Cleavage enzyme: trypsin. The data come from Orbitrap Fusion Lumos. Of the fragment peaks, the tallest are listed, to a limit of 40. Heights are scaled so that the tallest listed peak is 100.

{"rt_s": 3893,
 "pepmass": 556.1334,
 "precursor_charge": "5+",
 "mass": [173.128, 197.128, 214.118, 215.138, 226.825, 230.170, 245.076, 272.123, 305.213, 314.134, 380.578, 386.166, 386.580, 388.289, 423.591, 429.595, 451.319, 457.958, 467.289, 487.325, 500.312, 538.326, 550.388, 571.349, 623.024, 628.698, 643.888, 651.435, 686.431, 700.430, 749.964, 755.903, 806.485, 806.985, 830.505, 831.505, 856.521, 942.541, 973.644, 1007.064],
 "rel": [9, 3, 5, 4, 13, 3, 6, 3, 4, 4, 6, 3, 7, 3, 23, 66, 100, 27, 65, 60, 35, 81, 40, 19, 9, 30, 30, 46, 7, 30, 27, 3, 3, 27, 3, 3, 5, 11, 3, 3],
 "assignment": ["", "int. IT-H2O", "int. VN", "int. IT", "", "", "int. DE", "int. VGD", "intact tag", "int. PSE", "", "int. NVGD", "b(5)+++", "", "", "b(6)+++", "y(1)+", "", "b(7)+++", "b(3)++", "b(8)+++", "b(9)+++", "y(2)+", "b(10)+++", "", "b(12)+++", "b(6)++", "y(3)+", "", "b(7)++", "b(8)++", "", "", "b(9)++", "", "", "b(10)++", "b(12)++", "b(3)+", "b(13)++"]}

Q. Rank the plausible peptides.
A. {"[TMTpro]-VK[TMTpro]HPSEIVNVGDEITVK[TMTpro]": "99%"}

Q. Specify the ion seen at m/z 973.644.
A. The ion b(3)+ accounts for m/z 973.644: the first 3 residues (VKH), charge 1+.

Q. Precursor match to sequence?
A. Error -0.4 ppm vs. calculated m/z 556.1336.

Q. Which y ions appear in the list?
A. y1, y2 and y3.